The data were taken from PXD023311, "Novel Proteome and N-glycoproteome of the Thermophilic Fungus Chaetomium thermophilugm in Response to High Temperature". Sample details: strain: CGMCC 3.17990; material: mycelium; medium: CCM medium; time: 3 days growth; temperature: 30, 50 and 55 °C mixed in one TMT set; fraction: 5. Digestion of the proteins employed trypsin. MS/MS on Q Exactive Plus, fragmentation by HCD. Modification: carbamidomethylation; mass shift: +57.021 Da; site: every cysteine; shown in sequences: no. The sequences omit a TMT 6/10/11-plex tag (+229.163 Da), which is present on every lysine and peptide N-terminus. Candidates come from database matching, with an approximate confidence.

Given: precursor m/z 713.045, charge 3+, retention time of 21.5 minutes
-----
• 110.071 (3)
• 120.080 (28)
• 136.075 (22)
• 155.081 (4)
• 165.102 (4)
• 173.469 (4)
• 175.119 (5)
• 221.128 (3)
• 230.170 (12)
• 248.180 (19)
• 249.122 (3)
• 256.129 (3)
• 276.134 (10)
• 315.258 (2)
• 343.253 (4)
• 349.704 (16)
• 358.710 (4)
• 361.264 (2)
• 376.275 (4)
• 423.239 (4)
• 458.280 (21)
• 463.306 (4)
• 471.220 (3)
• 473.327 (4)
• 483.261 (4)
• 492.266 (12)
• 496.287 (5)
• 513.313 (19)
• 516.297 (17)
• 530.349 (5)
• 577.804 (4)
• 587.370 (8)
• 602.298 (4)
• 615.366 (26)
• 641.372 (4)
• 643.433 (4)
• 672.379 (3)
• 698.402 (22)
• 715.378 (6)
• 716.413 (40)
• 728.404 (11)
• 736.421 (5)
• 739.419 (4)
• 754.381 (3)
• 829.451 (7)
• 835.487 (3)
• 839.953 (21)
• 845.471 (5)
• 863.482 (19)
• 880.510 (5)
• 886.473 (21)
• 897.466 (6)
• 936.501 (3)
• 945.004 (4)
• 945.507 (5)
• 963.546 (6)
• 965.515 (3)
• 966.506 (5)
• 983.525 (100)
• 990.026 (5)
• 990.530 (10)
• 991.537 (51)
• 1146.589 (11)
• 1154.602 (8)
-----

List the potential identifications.
ATNVTFQYPGTSQPQLR (confidence 99%)

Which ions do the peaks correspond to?
120.08 = F immonium, 136.08 = Y immonium, 155.08 = internal-PG, 175.12 = y1, 221.13 = internal-TF-28, 230.17 = tag ion, 249.12 = internal-TF, 256.13 = internal-PGT, 276.13 = internal-FQ, 471.22 = internal-PGTSQ, 483.26 = y9-18^2, 492.27 = y9^2, 496.29 = y4-17, 513.31 = y4, 516.30 = b3, 587.37 = a4, 615.37 = b4, 641.37 = y5, 698.40 = b5-18, 716.41 = b5, 728.40 = y6, 829.45 = y7, 835.49 = a6, 845.47 = b6-18, 863.48 = b6, 886.47 = y8, 963.55 = a7, 965.52 = y9-18, 966.51 = y9-17, 983.53 = y9, 991.54 = b7, 1146.59 = y10, 1154.60 = b8

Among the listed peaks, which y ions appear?
y1, y4, y5, y6, y7, y8, y9 and y10.